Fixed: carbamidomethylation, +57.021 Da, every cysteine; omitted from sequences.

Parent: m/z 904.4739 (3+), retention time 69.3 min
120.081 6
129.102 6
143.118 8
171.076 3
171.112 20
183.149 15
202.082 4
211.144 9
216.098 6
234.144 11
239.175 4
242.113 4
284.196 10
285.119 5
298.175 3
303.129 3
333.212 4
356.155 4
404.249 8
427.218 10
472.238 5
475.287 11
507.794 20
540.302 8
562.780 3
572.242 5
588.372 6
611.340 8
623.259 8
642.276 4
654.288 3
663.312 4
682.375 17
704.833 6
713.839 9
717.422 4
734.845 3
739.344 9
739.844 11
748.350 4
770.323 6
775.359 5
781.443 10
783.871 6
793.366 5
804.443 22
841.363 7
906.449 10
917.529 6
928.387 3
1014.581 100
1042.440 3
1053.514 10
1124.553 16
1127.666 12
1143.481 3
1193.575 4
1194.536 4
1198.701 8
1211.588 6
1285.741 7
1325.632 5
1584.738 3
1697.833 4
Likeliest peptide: AVIPDHCIFASNTSALPISEIAAVSK 0.99
Modifications: only the fixed ones | Formula: C120H195N31O38S | Precursor mass error: -0.0 ppm | Share of listed intensity explained: 81% | Bonds covered: 19 of 25 | Protein's organism: Homo sapiens | Stretches of unproven order: A1-V2, P4-C7, S19-E20, S25-K26
Ion assignments: 1014.581 [y10], 804.443 [y8], 171.112 [b2], 507.794 [y10^2], 1124.553 [b10], 183.149 [int IP-CO], 1127.666 [y11], 475.287 [y5], 234.144 [y2], 1053.514 [b9], 427.218 [int PISE], 284.196 [b3], 906.449 [b8], 713.839 [b13^2], 211.144 [int IP], 1198.701 [y12], 540.302 [int PISEI], 404.249 [y4], 611.340 [int PISEIA], 143.118 [a2], 623.259 [int PDHCI], 1285.741 [y13], 120.081 [imm F], 770.323 [int PDHCIF], 704.833 [b13-H2O^2], 216.098 [int NT], 917.529 [y9], 129.102 [y1-H2O], 1211.588 [b11], 588.372 [y6], 783.871 [b15-H2O^2], 793.366 [b7], 285.119 [int SNT-H2O], 1325.632 [b12], 775.359 [b7-H2O], 333.212 [y3], 1193.575 [b11-H2O], 1697.833 [b16], 748.350 [b14-H2O^2], 202.082 [int SN], 663.312 [b12^2], 1584.738 [b15], 303.129 [int SNT], 298.175 [int PIS], 562.780 [b10^2]

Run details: Sample: Homo sapiens. Fragmentation was done with HCD.